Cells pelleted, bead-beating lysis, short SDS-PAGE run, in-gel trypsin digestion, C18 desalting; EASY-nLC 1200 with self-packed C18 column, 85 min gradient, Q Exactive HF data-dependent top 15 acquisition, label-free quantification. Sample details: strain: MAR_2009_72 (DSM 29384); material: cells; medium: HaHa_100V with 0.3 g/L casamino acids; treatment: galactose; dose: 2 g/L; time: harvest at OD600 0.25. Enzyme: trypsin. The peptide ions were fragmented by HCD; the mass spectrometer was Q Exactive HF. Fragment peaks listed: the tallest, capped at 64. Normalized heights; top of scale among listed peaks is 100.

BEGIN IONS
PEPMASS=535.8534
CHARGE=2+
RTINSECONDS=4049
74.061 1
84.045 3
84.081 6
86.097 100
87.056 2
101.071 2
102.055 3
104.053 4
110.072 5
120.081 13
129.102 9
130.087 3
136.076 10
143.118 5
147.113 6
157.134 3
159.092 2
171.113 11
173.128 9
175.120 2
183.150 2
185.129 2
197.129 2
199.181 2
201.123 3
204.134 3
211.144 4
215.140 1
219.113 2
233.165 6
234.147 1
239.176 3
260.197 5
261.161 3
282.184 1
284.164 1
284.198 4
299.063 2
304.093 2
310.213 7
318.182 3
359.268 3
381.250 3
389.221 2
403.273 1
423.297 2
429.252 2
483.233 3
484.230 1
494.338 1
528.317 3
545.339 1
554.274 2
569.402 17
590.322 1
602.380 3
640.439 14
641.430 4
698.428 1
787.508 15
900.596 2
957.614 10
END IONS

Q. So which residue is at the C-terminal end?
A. That is lysine (K).

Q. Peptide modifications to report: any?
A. No, none.

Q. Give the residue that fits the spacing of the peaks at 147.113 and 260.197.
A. The difference is 113.084, which corresponds to leucine or isoleucine (L/I), residue mass 113.084.

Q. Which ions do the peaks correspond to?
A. y1+ +K = 147.11 | y2+ +I = 260.20 | y3+ +V = 359.27 | y5+ +PL = 569.40 | y6+ +A = 640.44 | y7+ +F = 787.51 | y8+ +L = 900.60 | y9+ +G = 957.61 | b2+ +IG = 171.11 | b3+ +L = 284.20 | y1-H2O+ = 129.10 | y1-NH3+ = 130.09 | a2+ = 143.12 | internal-PL-CO = 183.15 | internal-PL = 211.14 | internal-FA = 219.11 | internal-LF-CO = 233.17 | internal-LF = 261.16 | internal-APL = 282.18 | internal-PLV = 310.21 | internal-GLF = 318.18 | internal-APLV = 381.25 | internal-GLFA = 389.22 | internal-PLVI = 423.30 | internal-LFAP = 429.25 | imm(K-NH3) = 84.08 | imm(L/I) = 86.10 | imm(F) = 120.08

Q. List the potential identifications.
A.
#1 IGLFAPLVIK, probability 99%

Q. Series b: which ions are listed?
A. b2 and b3.

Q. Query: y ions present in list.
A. y1, y2, y3, y5, y6, y7, y8 and y9.